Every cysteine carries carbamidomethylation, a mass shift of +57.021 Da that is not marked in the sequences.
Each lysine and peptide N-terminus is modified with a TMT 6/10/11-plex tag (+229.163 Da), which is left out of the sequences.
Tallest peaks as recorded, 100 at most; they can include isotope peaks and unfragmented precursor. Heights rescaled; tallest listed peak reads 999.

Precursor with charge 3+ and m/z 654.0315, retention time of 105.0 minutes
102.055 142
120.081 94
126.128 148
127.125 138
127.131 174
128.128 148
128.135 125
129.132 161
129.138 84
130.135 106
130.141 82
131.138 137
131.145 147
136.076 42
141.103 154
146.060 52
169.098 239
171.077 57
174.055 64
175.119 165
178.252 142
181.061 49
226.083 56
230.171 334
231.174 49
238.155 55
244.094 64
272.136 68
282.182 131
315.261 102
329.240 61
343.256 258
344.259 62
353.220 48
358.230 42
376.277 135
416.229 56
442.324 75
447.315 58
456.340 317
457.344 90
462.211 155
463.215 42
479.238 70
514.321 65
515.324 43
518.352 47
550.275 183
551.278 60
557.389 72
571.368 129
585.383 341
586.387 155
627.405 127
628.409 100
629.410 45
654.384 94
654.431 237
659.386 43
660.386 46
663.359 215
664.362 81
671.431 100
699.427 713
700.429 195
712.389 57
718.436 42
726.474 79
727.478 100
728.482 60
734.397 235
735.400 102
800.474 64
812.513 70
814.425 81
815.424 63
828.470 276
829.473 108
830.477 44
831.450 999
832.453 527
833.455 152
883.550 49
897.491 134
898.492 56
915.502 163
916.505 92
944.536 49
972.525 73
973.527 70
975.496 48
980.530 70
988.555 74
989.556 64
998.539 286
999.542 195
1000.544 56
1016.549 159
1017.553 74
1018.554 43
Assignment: ILENESTLPALAW[Trp->Kynurenin]NR - 90%
Calculated monoisotopic mass: 1959.0628 Da | Precursor mass error: +5.0 ppm | Intensity explained: 80% | Bonds covered: 13 of 14 | Taxon: Desulfitobacterium hafniense | Order taken from the database: W13-N14
Assignments: 175.119 y1 | 479.238 y3 | 550.275 y4 | 663.359 y5 | 734.397 y6 | 831.450 y7 | 416.229 y7²⁺ | 944.536 y8 | 343.256 b1 | 456.340 b2 | 585.383 b3 | 699.427 b4 | 828.470 b5 | 915.502 b6 | 1016.549 b7 | 272.136 y2-NH3 | 462.211 y3-NH3 | 814.425 y7-NH3 | 897.491 b6-H2O | 998.539 b7-H2O | 315.261 a1 | 557.389 a3 | 671.431 a4 | 800.474 a5 | 988.555 a7 | 141.103 internal PA-CO | 169.098 internal PA | 226.083 internal EN-H2O | 244.094 internal EN | 282.182 internal LPA | 353.220 internal PALA | 102.055 immonium E | 230.171 cleaved tag | 126.128 reporter ion | 127.125 reporter ion | 127.131 reporter ion | 128.128 reporter ion | 128.135 reporter ion | 129.132 reporter ion | 129.138 reporter ion | 130.135 reporter ion | 130.141 reporter ion | 131.138 reporter ion | 131.145 reporter ion | 231.174 cleaved tag iso1 | 344.259 b1 iso1 | 457.344 b2 iso1 | 463.215 y3-NH3 iso1 | 551.278 y4 iso1 | 586.387 b3 iso1 | 664.362 y5 iso1 | 700.429 b4 iso1 | 735.400 y6 iso1 | 815.424 y7-NH3 iso1 | 829.473 b5 iso1 | 830.477 b5 iso2 | 832.453 y7 iso1 | 833.455 y7 iso2 | 898.492 b6-H2O iso1 | 916.505 b6 iso1 | 989.556 a7 iso1 | 999.542 b7-H2O iso1 | 1000.544 b7-H2O iso2 | 1017.553 b7 iso1 | 1018.554 b7 iso2

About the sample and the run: Sample: Desulfitobacterium hafniense DCB-2. Sample conditions: strain: DCB-2; material: cells; extract: OFF-Gel peptide fraction; fraction: 02. Digestion of the proteins employed trypsin. How were the spectra acquired? On Orbitrap Fusion Lumos, using HCD.